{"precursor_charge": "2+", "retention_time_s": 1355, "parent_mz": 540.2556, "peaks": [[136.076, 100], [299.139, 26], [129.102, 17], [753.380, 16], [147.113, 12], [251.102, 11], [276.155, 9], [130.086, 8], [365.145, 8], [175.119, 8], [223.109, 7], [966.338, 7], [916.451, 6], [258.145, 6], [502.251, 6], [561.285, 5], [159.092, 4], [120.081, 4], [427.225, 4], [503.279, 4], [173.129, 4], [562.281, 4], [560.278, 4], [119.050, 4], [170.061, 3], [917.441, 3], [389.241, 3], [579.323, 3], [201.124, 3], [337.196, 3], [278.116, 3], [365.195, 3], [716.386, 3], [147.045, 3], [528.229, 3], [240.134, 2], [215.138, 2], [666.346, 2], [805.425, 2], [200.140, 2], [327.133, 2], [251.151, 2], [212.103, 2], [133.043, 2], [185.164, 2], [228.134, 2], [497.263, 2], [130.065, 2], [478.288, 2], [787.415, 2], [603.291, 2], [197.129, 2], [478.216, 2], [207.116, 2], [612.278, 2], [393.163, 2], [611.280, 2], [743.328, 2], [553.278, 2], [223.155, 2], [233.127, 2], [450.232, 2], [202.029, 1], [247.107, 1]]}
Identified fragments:
m/z 147.113: y1
m/z 276.155: y2
m/z 389.241: y3
m/z 503.279: y4
m/z 666.346: y5
m/z 753.380: y6
m/z 916.451: y7
m/z 327.133: b2
m/z 129.102: y1-H2O
m/z 130.086: y1-NH3
m/z 258.145: y2-H2O
m/z 299.139: a2
m/z 200.140: internal NI-CO
m/z 223.109: internal YS-CO
m/z 228.134: internal NI
m/z 251.102: internal YS
m/z 365.145: internal SYN
m/z 136.076: imm(Y)
Best hit: YYSYNIEK
ID confidence: 99%
Mods: none | Elemental formula: C51H70N10O16 | Precursor error: -0.4 ppm | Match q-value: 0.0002

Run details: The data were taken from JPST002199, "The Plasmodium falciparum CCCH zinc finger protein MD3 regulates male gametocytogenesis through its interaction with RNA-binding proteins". The sample: organism: Plasmodium falciparum. Digestion: trypsin. Fragmentation = HCD.